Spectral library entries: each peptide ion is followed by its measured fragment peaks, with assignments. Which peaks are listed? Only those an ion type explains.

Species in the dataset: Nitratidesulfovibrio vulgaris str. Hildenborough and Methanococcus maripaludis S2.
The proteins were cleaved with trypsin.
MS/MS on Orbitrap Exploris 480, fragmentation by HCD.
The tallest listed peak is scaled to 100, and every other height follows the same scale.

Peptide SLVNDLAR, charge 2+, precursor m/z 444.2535
800.465 [1] y7
687.380 [100] y6
670.354 [5] y6-NH3
588.311 [72] y5
571.285 [7] y5-NH3
474.269 [16] y4
457.241 [2] y4-NH3
397.210 [2] b4-NH3
359.241 [17] y3
344.195 [1] y6++
343.161 [3] int NDL
342.212 [2] y3-NH3
329.146 [3] int VND
300.193 [2] b3
246.156 [4] y2
230.077 [1] int ND
229.124 [2] y4-NH3++
214.119 [5] int VN
213.160 [1] int LV
201.124 [37] b2
186.124 [3] int VN-CO
185.165 [3] int LV-CO
175.119 [9] y1
173.129 [84] a2
158.092 [1] y1-NH3
Match probability: 99%

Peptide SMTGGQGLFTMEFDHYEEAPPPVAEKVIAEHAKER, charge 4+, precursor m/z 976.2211
1228.600 [36] y33+++
1194.922 [32] y32+++
1175.913 [15] y31+++
1132.101 [16] y20++
1114.221 [88] y29+++
1095.210 [20] y28+++
1057.519 [74] y27+++
1052.590 [22] y9
1050.566 [26] y19++
1008.498 [40] y26+++
972.226 [34] precursor-NH3++++ iso1
971.968 [25] precursor-NH3++++
971.722 [24] precursor-H2O++++
953.523 [28] y8
931.132 [9] y24+++
921.518 [22] y17++
886.002 [100] y16++
840.439 [21] y7
837.476 [25] y15++
788.947 [12] y14++
769.396 [10] y6
714.330 [11] b8-H2O
640.358 [15] y5
591.334 [19] y16+++ iso1
591.001 [11] y16+++
544.217 [11] b6-H2O
416.161 [10] b5-H2O
359.138 [11] b4-H2O
344.158 [20] int TGGQ
320.129 [21] b3
219.081 [43] b2
191.086 [57] a2
175.120 [14] y1
159.077 [9] int TG
136.076 [9] imm. Y
110.072 [10] imm. H
Match probability: 99%

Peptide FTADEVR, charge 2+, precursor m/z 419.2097
690.344 [29] y6
589.296 [55] y5
518.258 [11] y4
403.233 [10] y3
274.188 [10] y2
221.129 [21] a2
175.120 [100] y1
158.093 [9] y1-NH3
120.081 [93] imm. F
Match probability: 99%